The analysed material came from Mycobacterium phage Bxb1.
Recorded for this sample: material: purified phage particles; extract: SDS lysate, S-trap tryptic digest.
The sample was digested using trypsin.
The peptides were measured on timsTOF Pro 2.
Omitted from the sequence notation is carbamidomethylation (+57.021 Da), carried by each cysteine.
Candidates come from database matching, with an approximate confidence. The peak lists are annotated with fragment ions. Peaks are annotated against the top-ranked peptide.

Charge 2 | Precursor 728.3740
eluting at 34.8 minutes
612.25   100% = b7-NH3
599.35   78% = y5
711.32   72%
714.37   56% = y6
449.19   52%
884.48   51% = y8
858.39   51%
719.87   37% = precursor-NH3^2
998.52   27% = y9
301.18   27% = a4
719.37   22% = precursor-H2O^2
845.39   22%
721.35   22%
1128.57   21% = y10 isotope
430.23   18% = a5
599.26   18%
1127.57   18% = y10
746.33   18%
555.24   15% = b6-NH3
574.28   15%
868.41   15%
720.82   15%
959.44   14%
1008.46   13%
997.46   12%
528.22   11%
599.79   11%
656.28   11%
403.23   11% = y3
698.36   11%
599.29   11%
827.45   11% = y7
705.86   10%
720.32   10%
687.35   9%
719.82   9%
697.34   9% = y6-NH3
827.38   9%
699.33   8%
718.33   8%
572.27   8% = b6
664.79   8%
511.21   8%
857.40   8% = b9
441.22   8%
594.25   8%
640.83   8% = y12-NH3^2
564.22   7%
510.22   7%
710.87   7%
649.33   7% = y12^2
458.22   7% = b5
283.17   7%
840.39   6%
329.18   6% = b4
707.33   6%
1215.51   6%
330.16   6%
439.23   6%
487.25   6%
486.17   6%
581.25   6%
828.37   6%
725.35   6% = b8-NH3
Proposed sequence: GTGIENGLDPVLDR, probability 99%
PTMs: none
Molecular formula: C61H102N18O23
Monoisotopic mass: 1454.7365 Da
Error: -2.1 ppm
Intensity explained: 49%
Bond coverage: 8 of 13
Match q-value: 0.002
Taxon: Mycobacterium phage
Termini: one end was not made by the enzyme
Stretches of unproven order: G1-T2, G3-I4, P10-V11, L12-R14